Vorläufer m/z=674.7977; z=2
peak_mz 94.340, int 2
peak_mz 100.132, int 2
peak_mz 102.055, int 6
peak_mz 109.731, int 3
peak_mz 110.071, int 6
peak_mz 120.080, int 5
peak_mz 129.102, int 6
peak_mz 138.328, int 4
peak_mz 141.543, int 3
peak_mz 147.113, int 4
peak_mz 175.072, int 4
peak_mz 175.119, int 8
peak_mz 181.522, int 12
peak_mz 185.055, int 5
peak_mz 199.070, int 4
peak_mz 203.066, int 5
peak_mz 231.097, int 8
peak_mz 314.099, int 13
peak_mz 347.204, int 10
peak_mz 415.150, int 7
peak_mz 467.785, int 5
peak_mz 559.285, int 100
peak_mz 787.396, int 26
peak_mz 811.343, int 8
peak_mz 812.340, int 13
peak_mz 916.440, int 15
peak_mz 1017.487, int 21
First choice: DSETELDPDATR, 99%
Calculated mass: 1347.5790 Da | Explained intensity: 75% | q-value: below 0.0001 | Protein match: Fatty acyl-CoA desaturase, putative (TGME49_238950, S8F4W5) | Position in protein: 976-987 | Organism: Toxoplasma gondii | Residues whose order the peaks leave open: D1-S2, L6-D7, P8-D9, A10-T11
Fragment assignments: {"imm E": 102.055, "a2": 175.072, "y1": 175.119, "b2-18": 185.055, "b2": 203.066, "ET internal": 231.097, "b3-18": 314.099, "y3": 347.204, "b4-18": 415.150, "y5": 559.285, "y7": 787.396, "y8": 916.440, "y9": 1017.487}

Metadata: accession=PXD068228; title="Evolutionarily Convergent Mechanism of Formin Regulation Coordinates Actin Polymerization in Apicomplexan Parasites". Species sampled: Toxoplasma gondii ME49. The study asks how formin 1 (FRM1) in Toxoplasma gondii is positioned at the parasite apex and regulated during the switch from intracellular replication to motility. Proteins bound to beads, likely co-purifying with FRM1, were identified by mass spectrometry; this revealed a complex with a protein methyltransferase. Bead-bound proteins boiled in reducing buffer, partly separated on 12% Bis-Tris gel, Coomassie-stained, excised, reduced, alkylated, trypsin-digested in gel; 2 h C18 nanoLC on Orbitrap Eclipse, data-dependent HCD MS2. For digestion, trypsin was used. The instrument used was Orbitrap Eclipse.